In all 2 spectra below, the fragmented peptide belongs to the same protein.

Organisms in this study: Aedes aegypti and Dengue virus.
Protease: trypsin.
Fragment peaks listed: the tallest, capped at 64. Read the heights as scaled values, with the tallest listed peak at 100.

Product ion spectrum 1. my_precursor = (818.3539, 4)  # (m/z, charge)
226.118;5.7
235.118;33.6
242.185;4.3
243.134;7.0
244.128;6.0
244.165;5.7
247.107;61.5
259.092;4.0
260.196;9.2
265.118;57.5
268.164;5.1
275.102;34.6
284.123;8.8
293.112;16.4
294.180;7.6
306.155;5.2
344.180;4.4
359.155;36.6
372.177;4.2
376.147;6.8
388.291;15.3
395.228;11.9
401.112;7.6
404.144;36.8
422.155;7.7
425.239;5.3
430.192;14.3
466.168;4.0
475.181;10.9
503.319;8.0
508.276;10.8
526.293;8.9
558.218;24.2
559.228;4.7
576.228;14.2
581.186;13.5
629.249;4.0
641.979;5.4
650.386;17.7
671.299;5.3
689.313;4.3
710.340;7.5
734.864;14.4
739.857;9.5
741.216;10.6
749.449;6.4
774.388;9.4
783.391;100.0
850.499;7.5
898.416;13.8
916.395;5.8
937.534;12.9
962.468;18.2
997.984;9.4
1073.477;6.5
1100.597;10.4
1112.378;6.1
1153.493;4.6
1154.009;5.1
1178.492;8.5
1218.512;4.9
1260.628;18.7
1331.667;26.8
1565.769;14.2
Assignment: EYEATLEEC(cam)C(triox)AKDDPHAC(cam)YSTVFDKLK (confidence 0.90)
Assignments:
  783.391 y13++
  265.118 a2
  404.144 b3-H2O
  359.155 int(KDD)
  275.102 b2-H2O
  235.118 int(PH)
  1331.667 y11
  1260.628 y10
  962.468 y16++
  650.386 y5
  293.112 b2
  388.291 y3
  734.864 y12++
  430.192 int(AKDD)
  1565.769 y13
  576.228 b5-H2O
  898.416 y15++
  937.534 y8
  475.181 b4-H2O
  1100.597 y9
  774.388 y13-H2O++
  997.984 y17++
  260.196 y2
  503.319 y4
  422.155 b3
  850.499 y7
  243.134 int(LE)
  1073.477 y18++
  749.449 y6
  244.128 int(KD)
  641.979 y16+++
  306.155 int(PHA)
  1153.493 y19++
  344.180 int(TLE)
  242.185 y2-H2O
  689.313 b6-H2O
  372.177 int(LEE)
  629.249 int(PHAC(cam)Y)
  259.092 int(EE)

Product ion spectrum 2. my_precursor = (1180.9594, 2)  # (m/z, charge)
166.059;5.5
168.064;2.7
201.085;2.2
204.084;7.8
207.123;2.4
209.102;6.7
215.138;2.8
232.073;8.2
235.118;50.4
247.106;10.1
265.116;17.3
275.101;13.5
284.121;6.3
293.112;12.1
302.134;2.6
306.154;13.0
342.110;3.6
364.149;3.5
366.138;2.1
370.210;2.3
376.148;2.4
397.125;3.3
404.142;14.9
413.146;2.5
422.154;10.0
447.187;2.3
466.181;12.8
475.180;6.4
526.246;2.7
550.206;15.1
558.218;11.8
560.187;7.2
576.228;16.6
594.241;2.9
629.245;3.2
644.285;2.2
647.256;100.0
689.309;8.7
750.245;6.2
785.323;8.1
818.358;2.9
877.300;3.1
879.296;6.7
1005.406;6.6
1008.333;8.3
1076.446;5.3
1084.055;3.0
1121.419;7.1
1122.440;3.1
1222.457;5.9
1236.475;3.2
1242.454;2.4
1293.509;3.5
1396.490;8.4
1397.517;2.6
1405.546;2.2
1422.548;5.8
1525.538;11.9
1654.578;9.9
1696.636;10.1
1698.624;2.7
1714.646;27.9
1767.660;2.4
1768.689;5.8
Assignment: EYEATLEEC(cam)C(cam)AKDDPHAC(cam)Y (confidence 0.99)
Assignments:
  647.256 y5
  235.118 int(PH)
  1714.646 b14
  265.116 a2
  576.228 b5-H2O
  550.206 y4
  404.142 b3-H2O
  275.101 b2-H2O
  306.154 int(PHA)
  466.181 int(PHAC(cam))
  293.112 b2
  1525.538 y12
  1696.636 b14-H2O
  422.154 b3
  1654.578 y13
  689.309 b6-H2O
  1396.490 y11
  232.073 int(C(cam)A)
  209.102 int(HA)
  1005.406 y8
  475.180 b4-H2O
  284.121 int(EAT-H2O)
  1076.446 y9
  342.110 y2
  364.149 int(YEA)
  1236.475 y10
  877.300 y7
  818.358 b7-H2O
  594.241 b5
  215.138 int(TL)
  302.134 int(EAT)
  413.146 y3
  207.123 int(PH-CO)
  1767.660 y14
  201.085 int(EA)

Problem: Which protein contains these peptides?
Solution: Albumin (ALB, P02769, Bos taurus).

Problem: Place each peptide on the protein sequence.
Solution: EYEATLEECCAKDDPHACY (375-393), EYEATLEECCAKDDPHACYSTVFDKLK (375-401).

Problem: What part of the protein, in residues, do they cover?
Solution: 27 of 607 residues, which is 4%.